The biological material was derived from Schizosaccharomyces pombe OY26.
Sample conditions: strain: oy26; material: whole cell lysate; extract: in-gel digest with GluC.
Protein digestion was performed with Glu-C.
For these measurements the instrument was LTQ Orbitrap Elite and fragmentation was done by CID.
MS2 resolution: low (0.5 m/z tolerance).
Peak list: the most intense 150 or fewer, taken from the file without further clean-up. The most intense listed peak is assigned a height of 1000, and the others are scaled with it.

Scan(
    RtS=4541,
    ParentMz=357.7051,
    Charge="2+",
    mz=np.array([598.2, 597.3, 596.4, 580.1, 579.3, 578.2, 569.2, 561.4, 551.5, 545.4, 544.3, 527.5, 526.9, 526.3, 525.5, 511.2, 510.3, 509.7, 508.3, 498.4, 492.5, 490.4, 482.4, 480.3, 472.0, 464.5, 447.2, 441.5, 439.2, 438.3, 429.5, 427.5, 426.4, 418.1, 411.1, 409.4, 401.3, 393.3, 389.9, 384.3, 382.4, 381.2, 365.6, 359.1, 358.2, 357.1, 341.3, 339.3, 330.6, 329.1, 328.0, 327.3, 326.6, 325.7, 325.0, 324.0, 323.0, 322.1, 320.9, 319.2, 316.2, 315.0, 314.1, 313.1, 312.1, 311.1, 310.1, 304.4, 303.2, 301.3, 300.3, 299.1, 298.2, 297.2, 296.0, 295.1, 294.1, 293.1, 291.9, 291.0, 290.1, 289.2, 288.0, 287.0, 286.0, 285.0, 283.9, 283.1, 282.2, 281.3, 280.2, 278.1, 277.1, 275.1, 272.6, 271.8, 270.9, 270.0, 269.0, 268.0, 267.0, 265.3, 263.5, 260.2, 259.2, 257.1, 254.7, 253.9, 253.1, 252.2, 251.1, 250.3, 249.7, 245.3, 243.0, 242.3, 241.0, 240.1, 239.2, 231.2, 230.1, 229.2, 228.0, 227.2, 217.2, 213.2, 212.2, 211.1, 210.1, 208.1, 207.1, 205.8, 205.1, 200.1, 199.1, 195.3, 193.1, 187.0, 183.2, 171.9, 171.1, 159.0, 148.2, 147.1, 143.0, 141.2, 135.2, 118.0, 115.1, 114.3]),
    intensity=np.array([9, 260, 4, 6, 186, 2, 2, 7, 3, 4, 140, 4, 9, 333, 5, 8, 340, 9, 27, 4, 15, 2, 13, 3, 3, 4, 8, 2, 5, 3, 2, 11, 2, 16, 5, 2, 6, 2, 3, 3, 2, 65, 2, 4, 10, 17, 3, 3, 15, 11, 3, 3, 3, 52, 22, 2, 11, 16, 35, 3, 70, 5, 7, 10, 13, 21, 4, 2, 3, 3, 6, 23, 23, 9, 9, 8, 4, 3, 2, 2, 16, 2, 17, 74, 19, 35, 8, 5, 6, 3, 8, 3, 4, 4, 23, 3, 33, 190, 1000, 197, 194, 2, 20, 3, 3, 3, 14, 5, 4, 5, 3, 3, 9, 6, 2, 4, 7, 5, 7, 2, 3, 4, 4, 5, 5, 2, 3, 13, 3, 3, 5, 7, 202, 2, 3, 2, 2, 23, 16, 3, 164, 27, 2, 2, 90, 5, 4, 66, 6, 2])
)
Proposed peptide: VAPLESV (99%)
Modifications: none
Calculated mass: 713.3960 Da
Matched intensity: 47%
Cleavages seen: 5 of 6
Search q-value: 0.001
Measured neutral mass: 713.396 Da
Annotated peaks: 118.0 -> y1; 205.1 -> y2; 544.3 -> y5; 171.1 -> b2; 268.0 -> b3; 381.2 -> b4; 510.3 -> b5; 597.3 -> b6; 187.0 -> y2-H2O; 316.2 -> y3-H2O; 526.3 -> y5-H2O; 579.3 -> b6-H2O; 143.0 -> a2; 511.2 -> b5 13C; 545.4 -> y5 13C; 598.2 -> b6 13C